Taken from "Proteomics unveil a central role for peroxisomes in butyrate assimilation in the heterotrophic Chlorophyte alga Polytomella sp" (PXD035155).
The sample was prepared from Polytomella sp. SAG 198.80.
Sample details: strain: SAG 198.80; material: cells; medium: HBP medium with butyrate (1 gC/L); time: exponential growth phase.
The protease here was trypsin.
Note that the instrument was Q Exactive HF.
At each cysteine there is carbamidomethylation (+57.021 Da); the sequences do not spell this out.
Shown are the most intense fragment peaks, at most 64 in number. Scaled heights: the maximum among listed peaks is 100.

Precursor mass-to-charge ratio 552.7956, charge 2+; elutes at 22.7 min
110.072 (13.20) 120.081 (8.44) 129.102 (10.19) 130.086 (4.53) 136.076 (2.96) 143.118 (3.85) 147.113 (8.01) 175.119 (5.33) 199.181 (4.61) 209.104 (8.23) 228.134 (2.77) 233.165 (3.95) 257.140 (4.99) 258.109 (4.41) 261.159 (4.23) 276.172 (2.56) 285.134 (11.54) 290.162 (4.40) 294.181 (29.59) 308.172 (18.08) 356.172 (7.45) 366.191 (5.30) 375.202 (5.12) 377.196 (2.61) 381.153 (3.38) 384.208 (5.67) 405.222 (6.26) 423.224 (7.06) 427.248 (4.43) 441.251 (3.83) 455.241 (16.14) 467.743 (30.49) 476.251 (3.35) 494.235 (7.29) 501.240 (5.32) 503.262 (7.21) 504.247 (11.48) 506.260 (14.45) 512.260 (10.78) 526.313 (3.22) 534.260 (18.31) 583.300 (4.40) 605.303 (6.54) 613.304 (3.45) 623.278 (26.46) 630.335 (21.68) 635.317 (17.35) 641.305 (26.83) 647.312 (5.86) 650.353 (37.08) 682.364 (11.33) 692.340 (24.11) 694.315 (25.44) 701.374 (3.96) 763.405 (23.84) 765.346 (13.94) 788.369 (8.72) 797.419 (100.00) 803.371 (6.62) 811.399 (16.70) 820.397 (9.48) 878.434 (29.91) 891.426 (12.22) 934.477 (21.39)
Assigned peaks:
110.072,immonium H
120.081,immonium F
129.102,y1-H2O
130.086,y1-NH3
143.118,a2
147.113,y1
209.104,int. AH
228.134,int. VQ
257.140,int. HF-CO
258.109,int. QE
276.172,y2-H2O
285.134,int. HF
290.162,b3-H2O
294.181,y2
308.172,b3
356.172,int. AHF
375.202,int. FVQ
423.224,y3
427.248,a4
455.241,b4
467.743,y7²⁺
503.262,y8²⁺
504.247,int. FVQE
512.260,int. HFVQ
534.260,y4-NH3
650.353,y5
682.364,b6
797.419,y6
934.477,y7
Leading candidate: VAHFVQEFK
Reliability: confident
Elemental formula: C53H77N13O13
Monoisotopic mass: 1103.5764 Da
Intensity explained: 53%
Bonds covered: 7 of 8
Measured neutral mass: 1103.577 Da
Residues the ladder does not order: V5-Q6